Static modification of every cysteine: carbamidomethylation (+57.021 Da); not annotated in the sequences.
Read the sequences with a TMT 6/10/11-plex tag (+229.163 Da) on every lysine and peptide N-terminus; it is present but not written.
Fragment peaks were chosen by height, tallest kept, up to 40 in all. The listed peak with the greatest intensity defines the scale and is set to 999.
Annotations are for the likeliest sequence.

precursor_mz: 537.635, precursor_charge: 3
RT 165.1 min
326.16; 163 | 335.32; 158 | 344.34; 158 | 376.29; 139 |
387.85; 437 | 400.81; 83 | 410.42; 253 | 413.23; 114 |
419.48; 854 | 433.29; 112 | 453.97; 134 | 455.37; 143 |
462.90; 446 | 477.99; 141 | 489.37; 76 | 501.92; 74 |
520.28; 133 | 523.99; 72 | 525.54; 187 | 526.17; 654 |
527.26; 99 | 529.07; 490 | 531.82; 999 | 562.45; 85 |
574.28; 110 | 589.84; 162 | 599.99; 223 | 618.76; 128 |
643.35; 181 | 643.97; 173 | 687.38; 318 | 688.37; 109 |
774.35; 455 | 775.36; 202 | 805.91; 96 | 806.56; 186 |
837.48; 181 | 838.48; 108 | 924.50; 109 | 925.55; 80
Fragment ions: 531.82 precursor-H2O^3; 419.48 y8^2; 526.17 y5; 774.35 b5; 462.90 y9^2; 387.85 b5^2; 687.38 b4; 410.42 y8-H2O^2; 599.99 b9^2; 775.36 b5 M+1; 837.48 y8; 643.35 b10^2; 326.16 y3; 477.99 b7-H2O^2; 413.23 y4; 574.28 b3; 924.50 y9; 688.37 b4 M+1; 838.48 y8 M+1; 527.26 y5 M+1; 925.55 y9 M+1
Putative IDs:
1) DQTLSPTIISGLH [99%]
Modifications: only the fixed ones | Formula: C68[13C]4H120N17[15N]O23 | Share of listed intensity explained: 69% | Backbone bonds with an ion: 6 of 12 | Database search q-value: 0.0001 | From protein: Protein transport protein Sec31A (Sec31a, Q9Z2Q1) | Location: 1188-1200 | Measured neutral mass: 1609.883 Da | Peptide ends: one end was not made by the enzyme

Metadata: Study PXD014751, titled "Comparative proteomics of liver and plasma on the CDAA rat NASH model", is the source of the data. Origin (species): Rattus norvegicus. Experimental condition: strain: Han Wistar (RjHan:WI); time: 12 weeks on diet; diet: CDAA and CSAA animals mixed in one TMT plex. Proteins were cut into peptides with trypsin. Acquisition details: instrument Orbitrap Fusion Lumos, fragmentation CID. Fragment masses are of low resolution, good to about 0.5 m/z.